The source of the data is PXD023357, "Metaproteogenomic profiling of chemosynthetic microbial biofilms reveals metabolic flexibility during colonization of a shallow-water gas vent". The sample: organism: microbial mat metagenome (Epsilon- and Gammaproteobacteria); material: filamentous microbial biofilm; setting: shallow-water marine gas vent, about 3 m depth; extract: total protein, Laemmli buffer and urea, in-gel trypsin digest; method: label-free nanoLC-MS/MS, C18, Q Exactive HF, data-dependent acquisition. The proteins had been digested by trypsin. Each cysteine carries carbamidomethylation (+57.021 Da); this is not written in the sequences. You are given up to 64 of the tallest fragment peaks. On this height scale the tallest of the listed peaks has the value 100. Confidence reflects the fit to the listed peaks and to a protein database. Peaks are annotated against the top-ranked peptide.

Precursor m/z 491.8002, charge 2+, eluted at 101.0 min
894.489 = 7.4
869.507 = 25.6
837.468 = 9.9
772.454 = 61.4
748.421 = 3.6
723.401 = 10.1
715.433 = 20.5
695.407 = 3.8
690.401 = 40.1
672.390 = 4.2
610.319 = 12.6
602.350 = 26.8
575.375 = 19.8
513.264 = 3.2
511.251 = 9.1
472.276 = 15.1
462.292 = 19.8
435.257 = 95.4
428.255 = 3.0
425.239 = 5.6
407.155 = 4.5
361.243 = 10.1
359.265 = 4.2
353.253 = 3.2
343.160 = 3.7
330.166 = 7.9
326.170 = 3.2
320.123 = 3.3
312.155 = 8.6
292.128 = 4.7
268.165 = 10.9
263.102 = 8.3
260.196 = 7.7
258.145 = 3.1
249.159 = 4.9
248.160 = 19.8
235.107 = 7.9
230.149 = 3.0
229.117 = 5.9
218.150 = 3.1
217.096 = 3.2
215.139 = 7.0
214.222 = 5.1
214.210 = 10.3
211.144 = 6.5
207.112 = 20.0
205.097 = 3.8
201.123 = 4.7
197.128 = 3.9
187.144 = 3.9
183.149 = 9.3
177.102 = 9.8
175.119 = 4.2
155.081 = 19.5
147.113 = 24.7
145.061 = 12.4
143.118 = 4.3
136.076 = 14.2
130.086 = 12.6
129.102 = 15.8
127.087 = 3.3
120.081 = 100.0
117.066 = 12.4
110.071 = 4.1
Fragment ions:
- y9 2+, 435.257
- y8, 772.454
- y6, 602.350
- y9, 869.507
- y1, 147.113
- y7, 715.433
- y1-H2O, 129.102
- y1-NH3, 130.086
- b3, 268.165
- b8, 723.401
- a2, 183.149
- int(PGLGGE), 511.251
- y2, 260.196
- b2, 211.144
- y3, 359.265
- a8, 695.407
- int(GGEV), 343.160
Proposed peptide: IPGLGGEVLK
Certainty: confident, 99%
Competing matches: n/a
Modified residues: none | Molecular formula: C45H79N11O13 | Theoretical neutral mass: 981.5859 Da | Matched intensity: 41% | Bonds covered: 7 of 9 | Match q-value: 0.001 | Measured neutral mass: 981.586 Da | Stretches of unproven order: G5-E7